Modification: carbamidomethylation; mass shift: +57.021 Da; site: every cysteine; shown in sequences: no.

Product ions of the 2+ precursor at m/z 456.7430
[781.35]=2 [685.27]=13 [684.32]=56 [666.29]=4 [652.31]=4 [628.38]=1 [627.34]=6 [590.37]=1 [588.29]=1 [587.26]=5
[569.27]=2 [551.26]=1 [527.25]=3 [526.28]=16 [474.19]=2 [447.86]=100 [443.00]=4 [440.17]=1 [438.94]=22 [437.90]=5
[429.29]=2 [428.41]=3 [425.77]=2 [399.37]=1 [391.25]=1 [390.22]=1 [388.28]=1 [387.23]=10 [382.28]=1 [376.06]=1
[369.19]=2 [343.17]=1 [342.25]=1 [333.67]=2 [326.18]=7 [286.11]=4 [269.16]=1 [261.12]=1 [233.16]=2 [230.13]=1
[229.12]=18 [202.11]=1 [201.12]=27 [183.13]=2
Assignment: DLGTSLGHL
Confidence: almost certain
Other candidates: -
Elemental formula: C39H65N11O14
Calculated monoisotopic mass: 911.4712 Da
Error: +0.2 ppm
Explained intensity: 79%
Bonds covered: 4 of 8
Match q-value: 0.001
Precursor neutral mass: 911.471 Da
Order taken from the database: D1-L2, S5-L6, G7-L9
Assignments:
m/z 447.86: p-H2O 2+
m/z 684.32: y7
m/z 201.12: a2
m/z 229.12: b2
m/z 526.28: y5
m/z 685.27: y7 13C
m/z 387.23: b4
m/z 326.18: y3
m/z 627.34: y6
m/z 587.26: b6
m/z 666.29: y7-H2O
m/z 286.11: b3
m/z 527.25: y5 13C
m/z 628.38: y6 13C
m/z 388.28: b4 13C
m/z 588.29: b6 13C

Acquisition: Conditions of this sample: run type: standard; material: synthetic tryptic peptide pool. MS instrument: Orbitrap Fusion ETD | fragmentation: CID. Fragment masses are of low resolution, good to about 0.5 m/z. Sample: chemically synthesised peptides.